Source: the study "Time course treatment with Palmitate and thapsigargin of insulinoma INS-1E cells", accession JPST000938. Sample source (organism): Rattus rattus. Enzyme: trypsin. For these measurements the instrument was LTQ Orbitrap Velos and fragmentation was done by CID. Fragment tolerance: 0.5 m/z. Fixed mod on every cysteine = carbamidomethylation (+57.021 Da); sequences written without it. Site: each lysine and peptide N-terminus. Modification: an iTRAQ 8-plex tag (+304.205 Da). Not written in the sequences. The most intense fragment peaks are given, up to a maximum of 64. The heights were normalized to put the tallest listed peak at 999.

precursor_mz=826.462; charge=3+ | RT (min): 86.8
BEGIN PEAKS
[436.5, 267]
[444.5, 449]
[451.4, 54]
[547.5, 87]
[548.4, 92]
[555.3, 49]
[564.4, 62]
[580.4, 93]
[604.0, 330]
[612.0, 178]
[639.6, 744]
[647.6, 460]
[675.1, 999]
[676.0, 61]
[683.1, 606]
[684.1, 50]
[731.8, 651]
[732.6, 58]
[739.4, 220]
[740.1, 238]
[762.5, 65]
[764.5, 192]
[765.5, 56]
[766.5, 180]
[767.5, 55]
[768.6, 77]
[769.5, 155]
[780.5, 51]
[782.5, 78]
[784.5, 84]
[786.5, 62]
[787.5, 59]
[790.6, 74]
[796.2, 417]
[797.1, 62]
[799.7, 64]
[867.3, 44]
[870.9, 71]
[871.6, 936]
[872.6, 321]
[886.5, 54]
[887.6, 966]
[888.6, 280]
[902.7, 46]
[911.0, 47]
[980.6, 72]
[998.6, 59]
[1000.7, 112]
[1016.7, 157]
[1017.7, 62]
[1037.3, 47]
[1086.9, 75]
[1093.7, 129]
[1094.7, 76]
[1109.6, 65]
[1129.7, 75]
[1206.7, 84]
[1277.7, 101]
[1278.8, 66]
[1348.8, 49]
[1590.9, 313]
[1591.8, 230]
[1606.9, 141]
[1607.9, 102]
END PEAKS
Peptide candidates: {"NVFDEAILAALEPP[Oxidation]EPK": 0.35, "NVFDEAILAALEPPEP[Oxidation]K": 0.35, "NVFDEAILAALEP[Oxidation]PEPK": 0.05, "none of these": 0.25}
Measured neutral mass: 2476.364 Da
Peak annotations (best match): 444.5 y5^2+ | 451.4 y1 | 547.5 b7^2+ | 548.4 y2 | 604.0 b8^2+ | 639.6 b9^2+ | 647.6 b3-H2O | 675.1 b10^2+ | 731.8 b11^2+ | 762.5 b4-H2O | 780.5 b4 | 790.6 y4 | 796.2 b12^2+ | 887.6 y5 | 888.6 y5 13C | 998.6 y6-H2O | 1016.7 y6 | 1017.7 y6 13C | 1093.7 b7 | 1094.7 b7 13C | 1129.7 y7 | 1206.7 b8 | 1277.7 b9 | 1278.8 b9 13C | 1348.8 b10 | 1590.9 b12 | 1591.8 b12 13C